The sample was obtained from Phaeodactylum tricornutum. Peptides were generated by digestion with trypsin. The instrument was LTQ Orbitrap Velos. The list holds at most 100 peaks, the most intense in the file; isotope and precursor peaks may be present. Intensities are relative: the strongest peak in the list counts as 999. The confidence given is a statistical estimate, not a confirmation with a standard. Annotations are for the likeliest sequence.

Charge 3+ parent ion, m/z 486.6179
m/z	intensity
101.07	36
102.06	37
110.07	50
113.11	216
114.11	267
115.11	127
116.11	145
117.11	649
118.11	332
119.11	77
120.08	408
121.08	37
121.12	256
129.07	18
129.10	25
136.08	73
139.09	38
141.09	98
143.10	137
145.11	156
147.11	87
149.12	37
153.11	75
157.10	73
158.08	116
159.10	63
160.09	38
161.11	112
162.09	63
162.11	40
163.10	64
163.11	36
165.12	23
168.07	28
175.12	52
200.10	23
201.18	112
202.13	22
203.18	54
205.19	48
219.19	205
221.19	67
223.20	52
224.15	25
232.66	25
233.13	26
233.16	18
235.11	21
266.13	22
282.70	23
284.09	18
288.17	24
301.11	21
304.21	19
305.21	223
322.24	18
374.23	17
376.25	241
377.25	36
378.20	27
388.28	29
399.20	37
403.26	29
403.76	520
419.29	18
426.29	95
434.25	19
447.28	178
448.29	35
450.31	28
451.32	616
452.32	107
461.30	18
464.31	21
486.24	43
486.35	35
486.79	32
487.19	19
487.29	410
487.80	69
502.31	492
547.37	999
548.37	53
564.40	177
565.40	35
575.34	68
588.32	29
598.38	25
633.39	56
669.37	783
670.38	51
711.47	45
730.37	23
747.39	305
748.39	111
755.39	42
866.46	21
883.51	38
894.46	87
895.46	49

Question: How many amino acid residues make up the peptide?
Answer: Number of residues: 8.

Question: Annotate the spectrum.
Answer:
451.32,y1 +K[iTRAQ8plex]
564.40,y2 +L
282.70,y2(2+)
711.47,y3 +F
883.51,y5 +GD
376.25,b1 +[iTRAQ8plex]-A
447.28,b2 +A
575.34,b3 +Q
747.39,b5 +GD
894.46,b6 +F
547.37,y2-NH3
730.37,b5-NH3
419.29,a2
866.46,a6
301.11,internal QGD
101.07,Imm-Q
305.21,intact tag
113.11,tag reporter
114.11,tag reporter
115.11,tag reporter
116.11,tag reporter
117.11,tag reporter
118.11,tag reporter
119.11,tag reporter
121.12,tag reporter
377.25,b1 iso1
448.29,b2 iso1
452.32,y1 iso1
548.37,y2-NH3 iso1
565.40,y2 iso1
748.39,b5 iso1
895.46,b6 iso1

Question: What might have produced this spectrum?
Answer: [iTRAQ8plex]-AAQGDFLK[iTRAQ8plex] - very likely, 90%

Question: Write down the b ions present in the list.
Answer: b1, b2, b3, b5 and b6.